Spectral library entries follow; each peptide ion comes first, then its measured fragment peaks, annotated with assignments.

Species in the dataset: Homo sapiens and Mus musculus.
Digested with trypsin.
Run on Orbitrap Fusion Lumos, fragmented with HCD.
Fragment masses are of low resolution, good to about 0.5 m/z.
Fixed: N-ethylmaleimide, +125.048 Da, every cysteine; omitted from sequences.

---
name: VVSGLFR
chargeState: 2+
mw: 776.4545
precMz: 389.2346
mz: [120.1, 129.1, 147.1, 158.1, 171.2, 172.1, 175.1, 191.2, 197.1, 199.2, 200.2, 214.1, 219.1, 233.2, 258.2, 276.1, 288.2, 305.2, 322.3, 377.2, 403.3, 450.3, 451.3, 492.3, 517.3, 549.3, 559.3, 560.3, 562.3, 563.3, 564.3, 579.4, 580.3, 630.3, 631.4, 660.3, 664.4, 677.3, 678.4, 679.5]
h: [660, 44, 45, 109, 645, 73, 366, 95, 42, 182, 77, 59, 62, 117, 113, 48, 320, 128, 103, 49, 56, 127, 56, 79, 143, 62, 146, 51, 56, 138, 63, 1000, 257, 135, 41, 75, 50, 65, 201, 76]
ion: ["imm(F)", null, null, "y1-NH3", "a2", null, "y1", null, null, "b2", null, null, null, null, "a3", null, null, "y2-NH3", "y2", null, null, null, null, "y4", null, null, null, null, "y5-NH3", null, null, "y5", "y5 iso1", null, null, null, null, null, "y6", "y6 iso1"]
Probability: 98%

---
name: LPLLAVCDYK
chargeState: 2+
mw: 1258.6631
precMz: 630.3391
mz: [128.2, 129.2, 136.1, 147.2, 183.2, 199.2, 201.1, 209.1, 211.2, 227.1, 234.2, 237.1, 310.2, 324.3, 330.2, 347.3, 366.2, 395.3, 409.3, 425.3, 453.2, 484.4, 547.4, 574.0, 621.5, 653.3, 676.4, 677.4, 752.4, 789.5, 823.4, 824.4, 876.6, 877.5, 936.5, 937.4, 1049.6, 1050.5, 1146.6, 1147.6]
h: [179, 219, 184, 235, 879, 250, 147, 157, 974, 191, 286, 619, 563, 506, 167, 141, 285, 133, 201, 139, 258, 147, 289, 575, 189, 239, 471, 174, 340, 220, 801, 338, 590, 246, 1000, 454, 663, 351, 219, 166]
ion: [null, "y1-H2O", "imm(Y)", "y1", "a2", null, null, null, "b2", null, null, null, "y2", "b3", null, null, null, null, "a4", "y3", null, null, null, "y9++", "prec-H2O++", "y4", null, null, "y5", null, "y6", "y6 iso1", null, null, "y7", "y7 iso1", "y8", "y8 iso1", "y9", "y9 iso1"]
Probability: 99%